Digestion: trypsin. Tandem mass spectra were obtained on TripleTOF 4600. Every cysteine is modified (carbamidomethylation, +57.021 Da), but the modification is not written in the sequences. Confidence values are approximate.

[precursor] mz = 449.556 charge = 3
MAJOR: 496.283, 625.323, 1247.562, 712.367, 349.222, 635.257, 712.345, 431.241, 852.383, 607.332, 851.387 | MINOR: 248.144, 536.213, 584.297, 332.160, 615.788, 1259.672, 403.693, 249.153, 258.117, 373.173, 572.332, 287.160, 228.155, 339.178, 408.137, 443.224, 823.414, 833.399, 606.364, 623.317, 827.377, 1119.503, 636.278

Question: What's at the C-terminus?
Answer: K, lysine.

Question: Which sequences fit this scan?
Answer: VKEYDSEFTTK, confident

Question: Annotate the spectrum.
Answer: [(496.283, "y4"), (615.788, "y10-NH3 2+"), (625.323, "y5"), (712.345, "y6"), (827.377, "y7"), (851.387, "b7"), (852.383, "b7 iso1"), (1119.503, "y9"), (1247.562, "y10")]

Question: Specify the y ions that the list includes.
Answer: y4, y5, y6, y7, y9 and y10.

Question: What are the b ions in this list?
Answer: b7.